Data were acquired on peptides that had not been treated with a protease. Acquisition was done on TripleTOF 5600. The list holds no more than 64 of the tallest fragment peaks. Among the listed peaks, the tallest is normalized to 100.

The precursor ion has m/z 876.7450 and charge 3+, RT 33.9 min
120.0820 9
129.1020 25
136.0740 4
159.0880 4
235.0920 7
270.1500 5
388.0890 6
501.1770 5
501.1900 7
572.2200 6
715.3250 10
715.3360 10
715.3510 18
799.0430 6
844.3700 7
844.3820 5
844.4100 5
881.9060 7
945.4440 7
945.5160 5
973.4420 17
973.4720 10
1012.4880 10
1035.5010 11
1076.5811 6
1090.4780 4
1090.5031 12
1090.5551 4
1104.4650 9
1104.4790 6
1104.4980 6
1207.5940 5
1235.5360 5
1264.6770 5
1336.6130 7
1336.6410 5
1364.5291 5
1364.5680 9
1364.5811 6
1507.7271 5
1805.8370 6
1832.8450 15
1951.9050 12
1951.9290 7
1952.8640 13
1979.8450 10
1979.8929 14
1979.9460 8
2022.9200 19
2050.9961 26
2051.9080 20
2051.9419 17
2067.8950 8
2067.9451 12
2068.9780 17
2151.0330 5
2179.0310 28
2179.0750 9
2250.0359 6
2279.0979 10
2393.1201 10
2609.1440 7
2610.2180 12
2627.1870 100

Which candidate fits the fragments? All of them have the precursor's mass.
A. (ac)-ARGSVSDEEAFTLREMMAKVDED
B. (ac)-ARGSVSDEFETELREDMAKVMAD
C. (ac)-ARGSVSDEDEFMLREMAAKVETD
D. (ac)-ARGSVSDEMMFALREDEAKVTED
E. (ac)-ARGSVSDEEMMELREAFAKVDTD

Option E.

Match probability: 99%
Explained peaks: 235.0920: y2 | 1264.6770: y11 | 270.1500: b2 | 715.3360: b7 | 844.3820: b8 | 973.4420: b9 | 1104.4650: b10 | 1235.5360: b11 | 1364.5291: b12 | 881.9060: b15^2+ | 2051.9080: b18 | 1090.5031: b19^2+ | 2279.0979: b20 | 1507.7271: y13-NH3 | 120.0820: imm. F